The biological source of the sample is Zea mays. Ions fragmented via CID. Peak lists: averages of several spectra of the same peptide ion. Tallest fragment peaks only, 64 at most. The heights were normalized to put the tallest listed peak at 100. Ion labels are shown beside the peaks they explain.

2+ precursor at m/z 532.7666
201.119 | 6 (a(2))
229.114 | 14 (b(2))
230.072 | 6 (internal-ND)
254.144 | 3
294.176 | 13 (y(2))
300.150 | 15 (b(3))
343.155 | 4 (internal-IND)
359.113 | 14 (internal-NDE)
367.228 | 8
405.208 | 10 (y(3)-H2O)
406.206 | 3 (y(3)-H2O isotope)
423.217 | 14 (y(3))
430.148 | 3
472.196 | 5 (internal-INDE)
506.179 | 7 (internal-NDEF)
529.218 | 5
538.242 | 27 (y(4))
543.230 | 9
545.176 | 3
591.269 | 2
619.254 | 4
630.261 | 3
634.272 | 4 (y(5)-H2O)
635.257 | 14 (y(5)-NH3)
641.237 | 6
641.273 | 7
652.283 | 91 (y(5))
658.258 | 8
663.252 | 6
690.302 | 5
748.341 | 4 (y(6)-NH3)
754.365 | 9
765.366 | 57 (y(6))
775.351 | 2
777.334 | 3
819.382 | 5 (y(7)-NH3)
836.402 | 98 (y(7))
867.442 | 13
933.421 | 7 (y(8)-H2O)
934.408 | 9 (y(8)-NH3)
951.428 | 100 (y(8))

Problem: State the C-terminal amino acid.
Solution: Lysine [K].

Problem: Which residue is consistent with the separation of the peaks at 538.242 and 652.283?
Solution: They sit 114.041 apart, and that matches asparagine (N) (residue mass 114.043).

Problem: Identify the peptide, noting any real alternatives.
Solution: LDAINDEFK
P(correct): 0.99
Not ruled out: none

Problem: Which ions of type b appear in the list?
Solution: b2 and b3.

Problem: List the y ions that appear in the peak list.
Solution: y2, y3, y4, y5, y6, y7 and y8.

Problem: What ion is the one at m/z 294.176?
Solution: The peak at m/z 294.176 comes from y(2), that is, the last 2 residues (FK), charge 1+.